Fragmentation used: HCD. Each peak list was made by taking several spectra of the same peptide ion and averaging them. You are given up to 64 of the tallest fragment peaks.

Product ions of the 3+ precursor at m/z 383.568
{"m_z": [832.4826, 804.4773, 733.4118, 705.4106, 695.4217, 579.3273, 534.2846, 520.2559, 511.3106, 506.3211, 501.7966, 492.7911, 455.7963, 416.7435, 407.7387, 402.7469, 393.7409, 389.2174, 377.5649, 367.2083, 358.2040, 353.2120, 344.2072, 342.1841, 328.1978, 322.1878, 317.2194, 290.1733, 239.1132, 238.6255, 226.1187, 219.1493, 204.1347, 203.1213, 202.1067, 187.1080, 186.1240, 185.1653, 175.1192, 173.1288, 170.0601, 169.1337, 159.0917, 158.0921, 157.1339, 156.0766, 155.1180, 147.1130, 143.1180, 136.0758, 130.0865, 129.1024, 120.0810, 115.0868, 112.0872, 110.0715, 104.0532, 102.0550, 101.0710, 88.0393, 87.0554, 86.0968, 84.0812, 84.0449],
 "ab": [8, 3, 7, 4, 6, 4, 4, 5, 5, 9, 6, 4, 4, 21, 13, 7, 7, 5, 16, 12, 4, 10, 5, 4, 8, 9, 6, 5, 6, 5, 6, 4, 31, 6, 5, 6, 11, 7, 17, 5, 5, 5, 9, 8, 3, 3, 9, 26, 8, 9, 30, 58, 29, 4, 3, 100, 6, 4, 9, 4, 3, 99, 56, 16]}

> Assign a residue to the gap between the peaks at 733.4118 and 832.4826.
gap=99.0708; residue=valine (V); residue mass=99.0684

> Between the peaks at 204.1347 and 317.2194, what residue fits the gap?
The residue mass of leucine or isoleucine (L/I) is 113.0841, which matches the gap of 113.0847.

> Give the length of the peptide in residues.
11 residues long.

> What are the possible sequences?
HTARPGIVIGK, probability 99%

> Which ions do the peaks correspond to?
m/z 110.0715: imm H
m/z 86.0968: imm L/I
m/z 129.1024: y1-H2O
m/z 84.0812: imm K-NH3
m/z 204.1347: y2
m/z 130.0865: y1-NH3
m/z 147.1130: y1
m/z 416.7435: b8++
m/z 377.5649: parent-H2O+++
m/z 407.7387: b8-H2O++
m/z 367.2083: b7++
m/z 186.1240: y2-H2O
m/z 506.3211: y10++
m/z 832.4826: b8
m/z 733.4118: b7
m/z 239.1132: b2
m/z 187.1080: y2-NH3
m/z 501.7966: b10++
m/z 317.2194: y3
m/z 358.2040: b7-H2O++
m/z 705.4106: a7
m/z 492.7911: b10-H2O++
m/z 455.7963: y9++
m/z 804.4773: a8
m/z 112.0872: imm R-NH3

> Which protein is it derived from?
Small ribosomal subunit protein uS3 (rpsC, P0A7V3), residues 69 to 79.

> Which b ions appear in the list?
b2, b7, b8 and b10.